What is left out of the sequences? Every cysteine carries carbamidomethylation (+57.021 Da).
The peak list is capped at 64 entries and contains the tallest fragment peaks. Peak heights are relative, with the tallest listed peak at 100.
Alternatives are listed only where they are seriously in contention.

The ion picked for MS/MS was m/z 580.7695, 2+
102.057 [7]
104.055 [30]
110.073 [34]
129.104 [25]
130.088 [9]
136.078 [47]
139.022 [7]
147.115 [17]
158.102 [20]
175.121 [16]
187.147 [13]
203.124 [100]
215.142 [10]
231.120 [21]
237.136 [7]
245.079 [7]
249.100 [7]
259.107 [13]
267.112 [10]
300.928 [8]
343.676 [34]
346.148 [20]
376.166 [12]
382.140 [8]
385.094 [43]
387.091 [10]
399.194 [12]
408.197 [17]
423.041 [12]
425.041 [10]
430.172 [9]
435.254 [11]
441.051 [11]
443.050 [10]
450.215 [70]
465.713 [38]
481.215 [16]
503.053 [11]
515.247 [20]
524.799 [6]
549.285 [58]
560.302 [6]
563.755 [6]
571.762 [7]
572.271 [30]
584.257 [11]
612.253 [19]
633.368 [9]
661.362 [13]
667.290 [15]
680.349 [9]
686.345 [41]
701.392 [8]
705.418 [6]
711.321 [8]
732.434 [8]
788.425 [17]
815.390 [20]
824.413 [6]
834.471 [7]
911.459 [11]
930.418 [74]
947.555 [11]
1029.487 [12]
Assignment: MVDEHVGW(diox)R
Posterior probability: 90%
Calculated mass: 1159.5080 Da
Explained intensity: 60%
Cleavages seen: 7 of 8
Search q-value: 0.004
Organism: Carnobacterium maltaromaticum
Order not fixed by the main ion series: G7-W8
Annotation:
* 102.057 = E immonium
* 104.055 = M immonium
* 110.073 = H immonium
* 175.121 = y1
* 203.124 = a2
* 231.120 = b2
* 237.136 = int(HV)
* 245.079 = int(DE)
* 249.100 = int(EH-H2O)
* 267.112 = int(EH)
* 343.676 = y5++
* 346.148 = b3
* 376.166 = y2-NH3
* 382.140 = int(DEH)
* 399.194 = y6-H2O++
* 408.197 = y6++
* 450.215 = y3
* 465.713 = y7++
* 515.247 = y8++
* 549.285 = y4
* 571.762 = p-H2O++
* 584.257 = a5
* 612.253 = b5
* 686.345 = y5
* 711.321 = b6
* 815.390 = y6
* 930.418 = y7
* 1029.487 = y8

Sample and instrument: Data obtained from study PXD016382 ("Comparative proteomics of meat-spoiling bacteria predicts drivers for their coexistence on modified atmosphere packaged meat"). Conditions of this sample: material: bacterial cells; medium: meat simulation medium; time: exponential growth phase. The digesting enzyme was trypsin. These are HCD spectra acquired on Q Exactive HF-X.